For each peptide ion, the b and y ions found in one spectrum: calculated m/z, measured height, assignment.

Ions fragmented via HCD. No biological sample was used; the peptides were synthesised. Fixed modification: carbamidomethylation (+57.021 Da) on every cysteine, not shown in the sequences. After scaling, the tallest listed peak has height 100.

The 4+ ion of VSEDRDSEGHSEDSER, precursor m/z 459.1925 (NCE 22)
187.108/4 "b2"
458.691/2 "y8²⁺"
459.694/18 "b8²⁺"
506.873/4 "y13³⁺"
549.887/30 "y14³⁺"
578.898/100 "y15³⁺"
722.295/1 "y6"

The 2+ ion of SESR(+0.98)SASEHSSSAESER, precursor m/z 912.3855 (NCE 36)
175.119/20 "y1"
217.082/54 "b2"
304.114/16 "b3"
391.194/34 "y3"
495.218/39 "y9²⁺"
591.273/13 "y5"
682.290/48 "y13²⁺"
765.337/35 "y7"
852.369/75 "y8"
989.428/100 "y9"
1118.471/22 "y10"
1205.503/55 "y11"
1276.540/44 "y12"
1363.572/83 "y13"

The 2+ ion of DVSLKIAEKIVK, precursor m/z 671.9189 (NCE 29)
147.113/91 "y1"
215.103/41 "b2"
246.181/78 "y2"
302.135/53 "b3"
359.265/19 "y3"
415.219/15 "b4"
464.813/15 "y8²⁺"
487.360/19 "y4"
521.355/19 "y9²⁺"
549.332/24 "b10²⁺"
564.871/100 "y10²⁺"
598.866/31 "b11²⁺"
614.405/54 "y11²⁺"
616.403/15 "y5"
656.398/31 "b6"
687.440/57 "y6"
727.435/6 "b7"
800.524/81 "y7"
856.477/16 "b8"
928.619/50 "y8"
984.572/12 "b9"
1041.703/12 "y9"
1097.656/31 "b10"
1128.735/18 "y10"
1196.725/15 "b11"

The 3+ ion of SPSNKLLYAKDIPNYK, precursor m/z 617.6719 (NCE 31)
147.113/32 "y1"
185.092/34 "b2"
272.124/7 "b3"
310.176/27 "y2"
386.167/5 "b4"
424.219/7 "y3"
439.243/24 "y7²⁺"
452.250/2 "b8²⁺"
474.761/17 "y8²⁺"
487.769/5 "b9²⁺"
514.262/10 "b5"
521.272/100 "y4"
551.816/7 "b10²⁺"
556.293/34 "y9²⁺"
609.330/46 "b11²⁺"
612.835/7 "y10²⁺"
627.346/20 "b6"
634.356/34 "y5"
665.872/15 "b12²⁺"
669.377/12 "y11²⁺"
733.424/12 "y12²⁺"
740.430/24 "b7"
749.383/63 "y6"
771.420/15 "b14²⁺"
790.446/24 "y13²⁺"
833.962/54 "y14²⁺"
852.951/5 "b15²⁺"
877.478/29 "y7"
882.488/7 "y15²⁺"
903.493/12 "b8"
948.515/22 "y8"
974.531/17 "b9"
1111.578/12 "y9"
1224.662/7 "y10"

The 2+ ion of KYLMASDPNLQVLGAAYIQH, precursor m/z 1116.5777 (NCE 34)
156.077/100 "y1"
284.135/26 "y2"
292.166/9 "b2"
397.219/26 "y3"
405.250/22 "b3"
536.290/20 "b4"
560.283/21 "y4"
567.287/6 "b10²⁺"
607.327/22 "b5"
631.320/32 "y5"
680.850/13 "b12²⁺"
694.359/14 "b6"
702.357/8 "y6"
737.392/5 "b13²⁺"
759.378/34 "y7"
765.903/7 "b14²⁺"
801.421/6 "b15²⁺"
809.386/54 "b7"
872.462/24 "y8"
906.439/2 "b8"
971.531/12 "y9"
1020.482/9 "b9"
1099.589/4 "y10"
1133.566/9 "b10"
1212.674/4 "y11"
1261.625/9 "b11"
1360.693/6 "b12"
1423.769/13 "y13"
1473.777/2 "b13"

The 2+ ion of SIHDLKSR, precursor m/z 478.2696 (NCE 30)
175.119/5 "y1"
201.123/3 "b2"
262.151/2 "y2"
338.182/8 "b3"
378.212/100 "y6²⁺"
390.246/4 "y3"
434.754/4 "y7²⁺"
453.209/5 "b4"
503.330/12 "y4"
566.293/2 "b5"
618.357/29 "y5"
755.416/22 "y6"

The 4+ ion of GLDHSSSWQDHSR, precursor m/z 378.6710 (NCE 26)
171.113/11 "b2"
175.119/17 "y1"
200.109/14 "y3²⁺"
257.622/8 "y4²⁺"
262.151/22 "y2"
321.651/5 "y5²⁺"
399.210/44 "y3"
409.515/32 "y10³⁺"
414.691/16 "y6²⁺"
447.857/100 "y11³⁺"
458.207/26 "y7²⁺"
485.552/7 "y12³⁺"
501.723/24 "y8²⁺"
514.237/59 "y4"
545.239/57 "y9²⁺"
613.768/2 "y10²⁺"
642.295/47 "y5"
828.375/7 "y6"
915.407/5 "y7"